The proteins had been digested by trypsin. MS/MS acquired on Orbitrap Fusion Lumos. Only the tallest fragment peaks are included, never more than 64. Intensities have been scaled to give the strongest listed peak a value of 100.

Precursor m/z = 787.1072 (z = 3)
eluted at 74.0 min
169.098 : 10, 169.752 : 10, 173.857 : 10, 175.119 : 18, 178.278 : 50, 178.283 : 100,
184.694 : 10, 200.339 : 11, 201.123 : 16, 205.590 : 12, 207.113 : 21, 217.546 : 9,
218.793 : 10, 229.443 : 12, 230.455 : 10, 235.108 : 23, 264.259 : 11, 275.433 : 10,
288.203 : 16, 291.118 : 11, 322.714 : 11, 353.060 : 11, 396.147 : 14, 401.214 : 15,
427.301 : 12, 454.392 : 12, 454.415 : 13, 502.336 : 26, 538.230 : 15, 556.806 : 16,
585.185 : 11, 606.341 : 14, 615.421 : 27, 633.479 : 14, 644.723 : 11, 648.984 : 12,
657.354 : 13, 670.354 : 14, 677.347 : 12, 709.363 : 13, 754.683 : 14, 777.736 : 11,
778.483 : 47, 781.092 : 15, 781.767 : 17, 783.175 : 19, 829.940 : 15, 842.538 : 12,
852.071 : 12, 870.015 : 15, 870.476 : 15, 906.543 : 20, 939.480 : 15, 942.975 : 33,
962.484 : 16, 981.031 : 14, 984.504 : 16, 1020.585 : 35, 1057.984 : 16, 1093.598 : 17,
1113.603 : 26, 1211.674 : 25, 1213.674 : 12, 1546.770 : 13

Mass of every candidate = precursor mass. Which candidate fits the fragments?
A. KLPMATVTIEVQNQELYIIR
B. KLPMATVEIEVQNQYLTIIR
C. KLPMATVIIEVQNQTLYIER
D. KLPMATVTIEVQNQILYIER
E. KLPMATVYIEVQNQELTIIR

Answer B: KLPMATVEIEVQNQYLTIIR. Ion types: b and y; matched: 2 for A, 11 for B, 1 for C, 1 for D and 5 for E.

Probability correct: 99%
Peak labels: 175.119 -> y1; 288.203 -> y2; 502.336 -> y4; 556.806 -> b10 2+; 606.341 -> b11 2+; 615.421 -> y5; 778.483 -> y6; 870.476 -> b8; 906.543 -> y7; 1020.585 -> y8; 1211.674 -> b11